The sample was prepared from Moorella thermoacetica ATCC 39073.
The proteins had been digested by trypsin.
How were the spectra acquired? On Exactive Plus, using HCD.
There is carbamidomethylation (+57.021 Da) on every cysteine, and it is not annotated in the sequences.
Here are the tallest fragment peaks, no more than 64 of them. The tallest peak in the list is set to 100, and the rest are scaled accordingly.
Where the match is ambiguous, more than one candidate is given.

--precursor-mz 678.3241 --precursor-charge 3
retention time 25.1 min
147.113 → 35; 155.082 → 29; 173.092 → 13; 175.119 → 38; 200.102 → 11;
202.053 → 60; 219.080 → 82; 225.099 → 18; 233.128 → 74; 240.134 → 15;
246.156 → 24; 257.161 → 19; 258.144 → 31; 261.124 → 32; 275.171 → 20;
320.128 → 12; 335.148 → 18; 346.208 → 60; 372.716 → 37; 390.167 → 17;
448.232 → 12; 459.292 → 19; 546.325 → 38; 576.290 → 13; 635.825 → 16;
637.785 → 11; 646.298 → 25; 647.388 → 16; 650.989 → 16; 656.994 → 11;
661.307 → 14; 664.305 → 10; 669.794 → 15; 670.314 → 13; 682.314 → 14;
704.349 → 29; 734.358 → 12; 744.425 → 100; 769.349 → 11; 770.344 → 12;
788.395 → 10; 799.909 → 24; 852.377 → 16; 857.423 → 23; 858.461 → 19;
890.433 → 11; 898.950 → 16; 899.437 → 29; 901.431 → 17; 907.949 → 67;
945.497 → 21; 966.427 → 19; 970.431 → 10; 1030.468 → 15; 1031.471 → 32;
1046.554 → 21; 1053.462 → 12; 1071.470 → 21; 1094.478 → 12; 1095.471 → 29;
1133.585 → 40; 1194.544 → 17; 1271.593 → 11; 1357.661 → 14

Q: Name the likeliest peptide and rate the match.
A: AM(ox)TDLQSHSTSNPTSIAQK
Confidence: firm
Alternatives: none

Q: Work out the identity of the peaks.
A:
744.425 → y7
219.080 → b2
907.949 → y17^2
346.208 → y3
1133.585 → y11
546.325 → y5
372.716 → y7^2
147.113 → y1
258.144 → y2-NH3
899.437 → y17-NH3^2
155.082 → b2-CH4SO
799.909 → y15^2
857.423 → y16^2
945.497 → y9
1046.554 → y10
275.171 → y2
858.461 → y8
459.292 → y4
257.161 → y2-H2O
225.099 → int(SH)
898.950 → y17-H2O^2
635.825 → y12^2
1357.661 → y13
734.358 → y14-H2O^2
320.128 → b3
656.994 → p-CH4SO^3
200.102 → int(AQ)

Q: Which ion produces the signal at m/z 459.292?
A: It is y4 at m/z 459.292: the last 4 residues (IAQK), charge 1+.

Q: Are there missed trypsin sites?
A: Zero.

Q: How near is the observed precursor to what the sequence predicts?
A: With a calculated m/z of 678.3250, the error comes to -1.3 ppm.

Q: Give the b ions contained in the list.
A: b2 and b3.